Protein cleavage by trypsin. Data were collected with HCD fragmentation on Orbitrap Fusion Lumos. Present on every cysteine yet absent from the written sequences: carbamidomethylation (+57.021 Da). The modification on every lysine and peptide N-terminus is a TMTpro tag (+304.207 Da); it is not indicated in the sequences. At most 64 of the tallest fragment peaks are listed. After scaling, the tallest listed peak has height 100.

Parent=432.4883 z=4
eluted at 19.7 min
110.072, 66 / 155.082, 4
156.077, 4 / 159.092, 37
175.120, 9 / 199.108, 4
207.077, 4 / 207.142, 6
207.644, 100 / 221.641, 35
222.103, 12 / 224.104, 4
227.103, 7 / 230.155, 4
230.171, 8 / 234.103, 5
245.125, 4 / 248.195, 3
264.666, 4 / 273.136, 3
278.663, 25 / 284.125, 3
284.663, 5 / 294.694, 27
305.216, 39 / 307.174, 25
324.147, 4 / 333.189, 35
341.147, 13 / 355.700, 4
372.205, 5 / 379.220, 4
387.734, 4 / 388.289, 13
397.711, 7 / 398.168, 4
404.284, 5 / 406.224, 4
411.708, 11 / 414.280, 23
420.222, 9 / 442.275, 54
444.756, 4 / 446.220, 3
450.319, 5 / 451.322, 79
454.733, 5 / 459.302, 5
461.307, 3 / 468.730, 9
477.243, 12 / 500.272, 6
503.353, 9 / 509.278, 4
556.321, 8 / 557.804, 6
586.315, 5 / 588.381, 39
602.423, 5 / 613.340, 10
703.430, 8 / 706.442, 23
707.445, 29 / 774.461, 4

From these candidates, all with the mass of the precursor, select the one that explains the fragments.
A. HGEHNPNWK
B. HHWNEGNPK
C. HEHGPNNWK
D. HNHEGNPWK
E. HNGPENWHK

E, that is, HNGPENWHK. Count of matched b and y ions: 3 for A, 3 for B, 3 for C, 7 for D and 19 for E.

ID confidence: near certain, 99%
Assignments: [(110.072, "imm H"), (155.082, "int(GP)"), (159.092, "imm W"), (199.108, "int(PE-CO)"), (221.641, "b1++"), (227.103, "int(PE)"), (278.663, "b2++"), (284.125, "int(GPE)"), (294.694, "y2++"), (305.216, "cleaved tag"), (307.174, "b3++"), (324.147, "int(WH)"), (341.147, "int(PEN)"), (355.700, "b4++"), (372.205, "y6+++"), (379.220, "y3-NH3++"), (387.734, "y3++"), (398.168, "int(NGPE)"), (411.708, "b5-NH3++"), (414.280, "a1"), (420.222, "b5++"), (442.275, "b1"), (444.756, "y4++"), (451.322, "y1"), (468.730, "b6-NH3++"), (477.243, "b6++"), (500.272, "y5-H2O++"), (509.278, "y5++"), (556.321, "b2"), (557.804, "y6++"), (586.315, "y7++"), (588.381, "y2"), (613.340, "b3"), (774.461, "y3")]